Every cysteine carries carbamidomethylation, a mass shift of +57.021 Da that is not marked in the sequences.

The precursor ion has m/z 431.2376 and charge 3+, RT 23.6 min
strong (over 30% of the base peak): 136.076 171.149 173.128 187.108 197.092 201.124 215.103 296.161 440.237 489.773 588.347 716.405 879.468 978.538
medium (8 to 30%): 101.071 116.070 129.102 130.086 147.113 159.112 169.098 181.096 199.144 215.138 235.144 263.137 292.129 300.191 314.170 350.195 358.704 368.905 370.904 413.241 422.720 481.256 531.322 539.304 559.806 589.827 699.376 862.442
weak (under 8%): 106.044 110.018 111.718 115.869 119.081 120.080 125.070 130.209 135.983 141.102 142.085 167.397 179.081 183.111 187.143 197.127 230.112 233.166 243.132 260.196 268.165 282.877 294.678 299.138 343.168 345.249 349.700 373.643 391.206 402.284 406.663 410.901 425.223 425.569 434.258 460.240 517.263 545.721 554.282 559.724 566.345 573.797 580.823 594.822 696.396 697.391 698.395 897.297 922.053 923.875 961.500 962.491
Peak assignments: 147.11 -> y1, 402.28 -> y3, 531.32 -> y4, 588.35 -> y5, 294.68 -> y5^2, 716.41 -> y6, 358.70 -> y6^2, 879.47 -> y7, 440.24 -> y7^2, 978.54 -> y8, 489.77 -> y8^2, 539.30 -> y9^2, 589.83 -> y10^2, 215.10 -> b2, 314.17 -> b3, 413.24 -> b4, 129.10 -> y1-H2O, 130.09 -> y1-NH3, 698.40 -> y6-H2O, 699.38 -> y6-NH3, 349.70 -> y6-H2O^2, 350.20 -> y6-NH3^2, 862.44 -> y7-NH3, 961.50 -> y8-NH3, 481.26 -> y8-NH3^2, 580.82 -> y10-H2O^2, 197.09 -> b2-H2O, 296.16 -> b3-H2O, 187.11 -> a2, 425.57 -> parent-NH3^3, 171.15 -> internal VV-CO, 173.13 -> internal TV-CO, 183.11 -> internal TV-H2O, 199.14 -> internal VV, 201.12 -> internal TV, 235.14 -> internal VY-CO, 263.14 -> internal VY, 292.13 -> internal YQ, 300.19 -> internal TVV, 101.07 -> imm. Q, 136.08 -> imm. Y
Rank 1: [+42.0106]-ATVVYQGERVK
P(correct): 99%
Could also be: nothing close
Calculated mass: 1290.6932 Da; Mass error: -1.7 ppm; Matched intensity: 79%; Bonds covered: 9 of 10; Source protein: Beta-2-glycoprotein 1 (APOH, P02749); Protein positions: 271-281; Order not fixed by the main ion series: R9-V10

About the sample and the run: The sample comes from Homo sapiens. Digestion was done with trypsin. Fragmentation | HCD.